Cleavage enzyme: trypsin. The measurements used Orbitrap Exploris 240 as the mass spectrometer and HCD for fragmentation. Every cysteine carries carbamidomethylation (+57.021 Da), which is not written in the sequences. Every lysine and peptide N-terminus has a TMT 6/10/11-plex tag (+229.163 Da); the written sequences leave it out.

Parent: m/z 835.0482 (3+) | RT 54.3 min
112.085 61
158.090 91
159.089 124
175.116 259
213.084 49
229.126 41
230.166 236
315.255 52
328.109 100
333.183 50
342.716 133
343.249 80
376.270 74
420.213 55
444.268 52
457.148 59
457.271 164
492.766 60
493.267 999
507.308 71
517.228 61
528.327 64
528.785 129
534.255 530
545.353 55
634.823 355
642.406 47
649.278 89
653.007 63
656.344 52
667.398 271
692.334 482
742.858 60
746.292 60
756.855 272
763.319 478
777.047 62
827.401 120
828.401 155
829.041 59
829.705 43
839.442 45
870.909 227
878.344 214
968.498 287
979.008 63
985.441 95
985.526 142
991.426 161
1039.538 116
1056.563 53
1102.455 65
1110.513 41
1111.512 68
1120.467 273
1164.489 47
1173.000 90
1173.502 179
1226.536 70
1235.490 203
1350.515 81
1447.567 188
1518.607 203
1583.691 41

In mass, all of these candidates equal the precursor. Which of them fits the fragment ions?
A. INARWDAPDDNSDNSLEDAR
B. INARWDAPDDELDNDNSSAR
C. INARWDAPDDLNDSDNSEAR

B. A count of matched b and y ions gives 15 for A, 25 for B and 15 for C.

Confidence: 0.99
Identified fragments: immonium R-NH3 at 112.085, y1-NH3 at 158.090, immonium W at 159.089, y1 at 175.116, PD internal at 213.084, y2-NH3 at 229.126, cleaved tag at 230.166, a1 at 315.255, PDD internal at 328.109, y3 at 333.183, b4^2 at 342.716, b1 at 343.249, y4 at 420.213, PDDE internal at 457.148, b6^2 at 493.267, y5-NH3 at 517.228, b3 at 528.327, b7^2 at 528.785, y5 at 534.255, b9^2 at 634.823, y6 at 649.278, b4-NH3 at 667.398, b10^2 at 692.334, y7-NH3 at 746.292, b11^2 at 756.855, y7 at 763.319, precursor-H2O^3 at 829.041, b13^2 at 870.909, y8 at 878.344, b6-NH3 at 968.498, b15^2 at 985.441, b6 at 985.526, y9 at 991.426, b7-NH3 at 1039.538, b7 at 1056.563, y10-H2O at 1102.455, y10 at 1120.467, y11 at 1235.490, y12 at 1350.515, y13 at 1447.567, y14 at 1518.607